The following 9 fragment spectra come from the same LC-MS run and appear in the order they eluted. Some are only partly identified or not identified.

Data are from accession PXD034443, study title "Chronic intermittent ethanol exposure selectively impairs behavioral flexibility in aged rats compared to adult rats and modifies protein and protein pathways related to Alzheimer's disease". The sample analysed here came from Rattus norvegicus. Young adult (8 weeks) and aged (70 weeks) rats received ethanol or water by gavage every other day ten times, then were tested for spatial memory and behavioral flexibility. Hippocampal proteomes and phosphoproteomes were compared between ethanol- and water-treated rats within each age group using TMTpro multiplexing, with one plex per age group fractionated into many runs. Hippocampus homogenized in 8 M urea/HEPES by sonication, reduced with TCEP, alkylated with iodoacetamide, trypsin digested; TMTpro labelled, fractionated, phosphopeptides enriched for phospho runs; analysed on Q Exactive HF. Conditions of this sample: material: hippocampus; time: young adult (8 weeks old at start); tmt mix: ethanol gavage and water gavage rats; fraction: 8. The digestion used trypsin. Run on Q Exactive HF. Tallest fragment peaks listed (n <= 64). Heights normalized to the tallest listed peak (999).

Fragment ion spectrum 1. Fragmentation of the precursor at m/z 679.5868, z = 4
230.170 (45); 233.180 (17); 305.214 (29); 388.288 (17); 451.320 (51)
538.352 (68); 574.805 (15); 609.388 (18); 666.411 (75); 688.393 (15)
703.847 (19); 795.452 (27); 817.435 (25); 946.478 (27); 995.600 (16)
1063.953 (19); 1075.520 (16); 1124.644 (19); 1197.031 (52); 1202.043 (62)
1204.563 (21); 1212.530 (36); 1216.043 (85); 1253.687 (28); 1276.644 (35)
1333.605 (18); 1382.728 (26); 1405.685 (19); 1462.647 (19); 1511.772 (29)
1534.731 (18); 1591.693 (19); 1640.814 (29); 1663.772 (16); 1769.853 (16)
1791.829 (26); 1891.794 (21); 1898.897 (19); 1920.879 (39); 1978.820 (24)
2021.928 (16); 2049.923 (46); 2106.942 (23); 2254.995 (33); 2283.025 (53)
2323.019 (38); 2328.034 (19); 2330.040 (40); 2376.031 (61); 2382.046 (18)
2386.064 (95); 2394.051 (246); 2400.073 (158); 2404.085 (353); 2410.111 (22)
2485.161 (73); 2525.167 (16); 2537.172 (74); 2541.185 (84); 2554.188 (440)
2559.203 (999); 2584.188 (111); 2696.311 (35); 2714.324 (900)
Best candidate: (tmtpro)-K(tmtpro)EEEEEEEEEEGASK(tmtpro) with a sodium ion in place of a proton (+21.982 Da) (unlocalised)
Estimated confidence: 40%
Runners-up: none
What each peak is: y1 451.320, y2 538.352, y3 609.388, y4 666.411, y5 795.452, y6 946.478, y7 1075.520, y8 1204.563, y9 1333.605, y10 1462.647, y11 1591.693, y14 1978.820, b3 995.600, b4 1124.644, b5 1253.687, b6 1382.728, b7 1511.772, b8 1640.814, b9 1769.853, b10 1920.879, b11 2049.923, b12 2106.942, a11 2021.928, cleaved tag 305.214

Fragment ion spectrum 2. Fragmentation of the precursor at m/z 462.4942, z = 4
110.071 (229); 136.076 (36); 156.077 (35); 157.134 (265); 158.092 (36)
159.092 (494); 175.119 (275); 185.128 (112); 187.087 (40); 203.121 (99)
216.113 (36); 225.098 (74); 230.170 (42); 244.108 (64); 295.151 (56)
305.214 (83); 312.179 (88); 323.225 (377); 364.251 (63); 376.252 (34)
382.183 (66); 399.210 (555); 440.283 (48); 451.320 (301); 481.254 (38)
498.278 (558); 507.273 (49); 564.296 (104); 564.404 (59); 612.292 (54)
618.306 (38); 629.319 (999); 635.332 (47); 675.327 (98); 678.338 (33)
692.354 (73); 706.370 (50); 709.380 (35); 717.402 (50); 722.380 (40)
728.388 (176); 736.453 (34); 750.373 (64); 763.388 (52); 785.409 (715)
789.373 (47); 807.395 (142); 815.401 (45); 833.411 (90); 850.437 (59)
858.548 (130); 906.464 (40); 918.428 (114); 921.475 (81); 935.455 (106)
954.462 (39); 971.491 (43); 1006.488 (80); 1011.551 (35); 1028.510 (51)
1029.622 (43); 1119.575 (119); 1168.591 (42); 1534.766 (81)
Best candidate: (tmtpro)-LAQSN(deam)GWGVMVSHR
Estimated confidence: 98%
Runners-up: none
What each peak is: y1 175.119, y2 312.179, y3 399.210, y4 498.278, y5 629.319, y6 728.388, y7 785.409, y8 971.491, y9 1028.510, b8 1119.575, y1-NH3 158.092, y2-NH3 295.151, y3-NH3 382.183, y4-NH3 481.254, y5-NH3 612.292, y8-NH3 954.462, internal GW-CO 216.113, internal SH 225.098, internal GW 244.108, immonium H 110.071, immonium W 159.092, cleaved tag 305.214

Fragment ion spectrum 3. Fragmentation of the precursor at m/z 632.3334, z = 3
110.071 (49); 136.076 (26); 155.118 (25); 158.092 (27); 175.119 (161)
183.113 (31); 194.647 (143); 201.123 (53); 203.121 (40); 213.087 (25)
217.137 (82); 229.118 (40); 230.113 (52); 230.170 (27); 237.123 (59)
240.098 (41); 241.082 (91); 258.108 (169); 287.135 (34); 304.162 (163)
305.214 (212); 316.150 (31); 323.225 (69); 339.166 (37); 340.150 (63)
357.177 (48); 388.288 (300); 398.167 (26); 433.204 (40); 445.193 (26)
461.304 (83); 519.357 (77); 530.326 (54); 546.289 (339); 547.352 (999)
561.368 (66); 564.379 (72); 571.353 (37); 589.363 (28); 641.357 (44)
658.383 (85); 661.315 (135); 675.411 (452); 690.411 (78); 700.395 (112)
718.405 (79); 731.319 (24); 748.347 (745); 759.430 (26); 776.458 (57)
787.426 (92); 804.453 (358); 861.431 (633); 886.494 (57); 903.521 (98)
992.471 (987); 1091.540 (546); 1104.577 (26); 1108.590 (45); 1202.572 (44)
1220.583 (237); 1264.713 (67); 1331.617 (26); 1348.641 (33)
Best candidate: NK(tmtpro)QEVMISDLEER
Estimated confidence: 99%
Runners-up: none
What each peak is: y1 175.119, y2 304.162, y3 433.204, y4 546.289, y5 661.315, y6 748.347, y7 861.431, y8 992.471, y9 1091.540, y10 1220.583, y11 1348.641, b2 547.352, b3 675.411, b4 804.453, b5 903.521, y1-NH3 158.092, y2-NH3 287.135, y6-NH3 731.319, y10-H2O 1202.572, y11-NH3 1331.617, b2-NH3 530.326, b3-NH3 658.383, b4-NH3 787.426, b5-NH3 886.494, a2 519.357, a4 776.458, internal IS-H2O 183.113, internal IS 201.123, internal EV 229.118, internal QE-CO 230.113, internal QE-H2O 240.098, internal QE 258.108, internal ISD 316.150, internal QEV-H2O 339.166, internal QEV 357.177, internal SDLE 445.193, internal K(tmtpro)Q 561.368, internal K(tmtpro)QE 690.411, cleaved tag 305.214

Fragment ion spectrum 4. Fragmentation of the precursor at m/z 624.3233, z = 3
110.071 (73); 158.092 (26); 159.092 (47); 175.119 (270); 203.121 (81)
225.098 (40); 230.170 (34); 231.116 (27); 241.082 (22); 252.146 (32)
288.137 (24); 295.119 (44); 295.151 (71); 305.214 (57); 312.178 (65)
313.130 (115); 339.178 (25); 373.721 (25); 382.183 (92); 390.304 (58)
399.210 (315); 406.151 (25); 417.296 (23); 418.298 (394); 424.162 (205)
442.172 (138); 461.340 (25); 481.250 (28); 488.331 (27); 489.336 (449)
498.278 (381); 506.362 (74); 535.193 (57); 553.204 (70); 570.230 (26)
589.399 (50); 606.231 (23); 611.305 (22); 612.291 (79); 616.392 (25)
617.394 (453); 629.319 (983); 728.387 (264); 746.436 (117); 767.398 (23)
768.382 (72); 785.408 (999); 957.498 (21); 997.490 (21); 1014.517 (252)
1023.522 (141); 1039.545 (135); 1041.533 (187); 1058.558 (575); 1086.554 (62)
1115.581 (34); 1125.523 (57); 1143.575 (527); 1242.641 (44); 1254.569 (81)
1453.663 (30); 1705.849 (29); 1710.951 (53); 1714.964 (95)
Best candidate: (tmtpro)-LAQEN(-nh3)GWGVMVSHR
Estimated confidence: 70%
Runners-up: none
What each peak is: y1 175.119, y2 312.178, y3 399.210, y4 498.278, y5 629.319, y6 728.387, y7 785.408, y10 1125.523, y11 1254.569, y13 1453.663, b1 418.298, b2 489.336, b3 617.394, b4 746.436, b7 1086.554, b8 1143.575, b9 1242.641, y1-NH3 158.092, y2-NH3 295.151, y3-NH3 382.183, y4-NH3 481.250, y5-H2O 611.305, y5-NH3 612.291, y7-H2O 767.398, y7-NH3 768.382, a1 390.304, a2 461.340, a3 589.399, a7 1058.558, a8 1115.581, internal VM-CO 203.121, internal SH 225.098, internal VM 231.116, internal GVM 288.137, immonium H 110.071, immonium W 159.092, cleaved tag 305.214

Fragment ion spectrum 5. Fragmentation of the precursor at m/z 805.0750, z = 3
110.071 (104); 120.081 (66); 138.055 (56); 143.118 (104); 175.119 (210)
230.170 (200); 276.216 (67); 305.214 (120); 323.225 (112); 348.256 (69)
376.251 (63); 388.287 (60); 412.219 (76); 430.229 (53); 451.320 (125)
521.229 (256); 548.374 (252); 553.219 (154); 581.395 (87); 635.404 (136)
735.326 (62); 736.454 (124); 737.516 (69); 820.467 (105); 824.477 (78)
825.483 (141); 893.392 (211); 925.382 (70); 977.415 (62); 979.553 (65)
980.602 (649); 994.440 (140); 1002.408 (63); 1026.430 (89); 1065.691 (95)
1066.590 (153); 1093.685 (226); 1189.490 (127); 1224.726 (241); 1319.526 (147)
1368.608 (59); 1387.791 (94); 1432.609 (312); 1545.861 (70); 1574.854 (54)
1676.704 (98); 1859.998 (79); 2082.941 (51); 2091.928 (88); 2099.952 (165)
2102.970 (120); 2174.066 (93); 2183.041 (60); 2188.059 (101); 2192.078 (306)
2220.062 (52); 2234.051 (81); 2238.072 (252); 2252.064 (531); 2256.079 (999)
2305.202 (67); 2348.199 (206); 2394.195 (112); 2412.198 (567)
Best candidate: (tmtpro)-K(tmtpro)GADIMYTGTVDC(cam)W(diox)R
Estimated confidence: 45%
Runners-up: none
What each peak is: y1 175.119, y3 553.219, y7 925.382, y8 1026.430, y9 1189.490, y14 1676.704, b1 737.516, b4 980.602, b5 1093.685, b6 1224.726, b7 1387.791, b9 1545.861, a5 1065.691, cleaved tag 305.214

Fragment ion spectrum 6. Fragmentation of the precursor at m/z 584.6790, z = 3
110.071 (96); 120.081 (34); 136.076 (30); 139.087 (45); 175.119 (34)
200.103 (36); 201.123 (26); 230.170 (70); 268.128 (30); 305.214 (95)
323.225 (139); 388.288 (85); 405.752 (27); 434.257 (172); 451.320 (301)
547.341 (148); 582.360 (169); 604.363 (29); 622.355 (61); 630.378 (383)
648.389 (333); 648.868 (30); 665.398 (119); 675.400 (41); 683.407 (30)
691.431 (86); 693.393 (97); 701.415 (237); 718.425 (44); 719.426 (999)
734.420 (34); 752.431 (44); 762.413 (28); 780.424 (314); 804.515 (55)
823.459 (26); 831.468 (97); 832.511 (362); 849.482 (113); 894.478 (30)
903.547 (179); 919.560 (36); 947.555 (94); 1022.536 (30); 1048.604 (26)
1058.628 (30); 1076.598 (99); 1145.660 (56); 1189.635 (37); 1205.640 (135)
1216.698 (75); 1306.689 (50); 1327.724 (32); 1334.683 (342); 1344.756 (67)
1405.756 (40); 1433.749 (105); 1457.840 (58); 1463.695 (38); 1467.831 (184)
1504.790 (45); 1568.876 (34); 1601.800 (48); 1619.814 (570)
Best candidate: (tmtpro)-EITALAPS(-h2o)TMK(tmtpro)
Estimated confidence: 65%
Runners-up: (tmtpro)-EITALAPST(-h2o)MK(tmtpro) (prob. 25%)
What each peak is for the first candidate: y1 451.320, y2 582.360, y3 683.407, y4 752.431, y5 849.482, b1 434.257, b2 547.341, b3 648.389, b4 719.426, b5 832.511, b6 903.547, y3-H2O 665.398, y4-H2O 734.420, y5-H2O 831.468, b3-H2O 630.378, b4-H2O 701.415, a4 691.431, a5 804.515, internal PS(-h2o)T 268.128, cleaved tag 305.214

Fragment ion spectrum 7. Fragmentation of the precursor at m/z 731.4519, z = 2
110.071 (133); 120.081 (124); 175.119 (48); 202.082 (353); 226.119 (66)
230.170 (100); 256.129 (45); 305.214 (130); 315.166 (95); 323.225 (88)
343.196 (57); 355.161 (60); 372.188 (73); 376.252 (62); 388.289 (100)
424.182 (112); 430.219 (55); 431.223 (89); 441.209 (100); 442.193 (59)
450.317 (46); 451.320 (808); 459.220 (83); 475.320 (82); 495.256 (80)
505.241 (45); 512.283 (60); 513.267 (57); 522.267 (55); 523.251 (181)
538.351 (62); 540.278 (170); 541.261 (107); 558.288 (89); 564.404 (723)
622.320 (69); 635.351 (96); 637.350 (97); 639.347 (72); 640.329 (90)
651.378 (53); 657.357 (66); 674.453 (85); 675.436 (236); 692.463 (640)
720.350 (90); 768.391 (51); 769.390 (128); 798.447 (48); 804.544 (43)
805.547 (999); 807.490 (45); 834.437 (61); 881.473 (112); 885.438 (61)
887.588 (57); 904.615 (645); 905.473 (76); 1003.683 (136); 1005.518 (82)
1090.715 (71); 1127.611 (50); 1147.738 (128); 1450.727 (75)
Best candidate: SNLGSVVLQLK(tmtpro)
Estimated confidence: 99%
Runners-up: none
What each peak is: y1 451.320, y2 564.404, y3 692.463, y4 805.547, y5 904.615, y6 1003.683, y7 1090.715, y8 1147.738, b2 202.082, b3 315.166, b4 372.188, b5 459.220, b6 558.288, b7 657.357, y3-H2O 674.453, y3-NH3 675.436, y5-NH3 887.588, b4-NH3 355.161, b5-H2O 441.209, b5-NH3 442.193, b6-H2O 540.278, b6-NH3 541.261, b7-H2O 639.347, b7-NH3 640.329, b9-NH3 881.473, a5 431.223, internal GSVV 343.196, cleaved tag 305.214

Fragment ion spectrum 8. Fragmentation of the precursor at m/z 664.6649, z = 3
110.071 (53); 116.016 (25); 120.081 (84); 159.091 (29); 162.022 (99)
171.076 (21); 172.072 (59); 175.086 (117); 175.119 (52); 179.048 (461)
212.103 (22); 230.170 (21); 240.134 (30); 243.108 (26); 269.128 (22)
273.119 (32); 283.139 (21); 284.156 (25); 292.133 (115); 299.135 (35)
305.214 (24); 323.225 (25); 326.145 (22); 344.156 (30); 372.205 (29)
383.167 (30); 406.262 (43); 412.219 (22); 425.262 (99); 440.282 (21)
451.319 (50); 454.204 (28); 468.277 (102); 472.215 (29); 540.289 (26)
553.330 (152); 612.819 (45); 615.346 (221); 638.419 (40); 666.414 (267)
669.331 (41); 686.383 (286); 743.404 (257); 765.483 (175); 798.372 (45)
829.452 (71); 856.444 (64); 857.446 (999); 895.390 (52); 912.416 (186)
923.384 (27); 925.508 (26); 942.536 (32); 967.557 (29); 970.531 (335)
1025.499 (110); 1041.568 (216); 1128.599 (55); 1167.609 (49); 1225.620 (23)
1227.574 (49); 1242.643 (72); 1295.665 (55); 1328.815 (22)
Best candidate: (tmtpro)-YFAGNLASGGAAGATSLC(cam)
Estimated confidence: 99%
Runners-up: none
What each peak is: y1 179.048, y2 292.133, b1 468.277, b2 615.346, b3 686.383, b4 743.404, b5 857.446, b6 970.531, b7 1041.568, b8 1128.599, b10 1242.643, b9-H2O 1167.609, b10-NH3 1225.620, b11-H2O 1295.665, a1 440.282, a5 829.452, a6 942.536, internal GN 172.072, internal AGN 243.108, internal ASGG 273.119, immonium F 120.081, cleaved tag 305.214

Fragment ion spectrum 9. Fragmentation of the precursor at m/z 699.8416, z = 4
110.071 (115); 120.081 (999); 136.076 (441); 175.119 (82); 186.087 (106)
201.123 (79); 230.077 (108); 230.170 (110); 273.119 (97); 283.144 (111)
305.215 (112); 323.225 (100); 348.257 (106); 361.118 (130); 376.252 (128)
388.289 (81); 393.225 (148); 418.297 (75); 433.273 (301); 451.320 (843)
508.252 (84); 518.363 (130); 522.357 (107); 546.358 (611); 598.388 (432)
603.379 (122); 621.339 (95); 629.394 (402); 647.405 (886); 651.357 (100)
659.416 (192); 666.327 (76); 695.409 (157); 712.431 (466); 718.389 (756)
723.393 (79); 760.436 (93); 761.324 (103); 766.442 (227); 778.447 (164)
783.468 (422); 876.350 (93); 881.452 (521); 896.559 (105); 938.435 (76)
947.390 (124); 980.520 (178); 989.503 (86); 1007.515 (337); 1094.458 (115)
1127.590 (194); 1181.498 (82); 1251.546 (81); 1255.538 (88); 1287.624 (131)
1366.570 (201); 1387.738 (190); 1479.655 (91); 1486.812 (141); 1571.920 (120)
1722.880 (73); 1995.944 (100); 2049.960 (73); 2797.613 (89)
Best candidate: YFAGNLASGGAAGATSLC(cam)FVYPLDFAR
Estimated confidence: 90%
Runners-up: none
What each peak is: y1 175.119, y3 393.225, y4 508.252, y5 621.339, y6 718.389, y7 881.452, y8 980.520, y9 1127.590, y10 1287.624, b6 666.327, b10 938.435, a2 283.144, internal GGA 186.087, internal ASGG 273.119, immonium F 120.081, immonium Y 136.076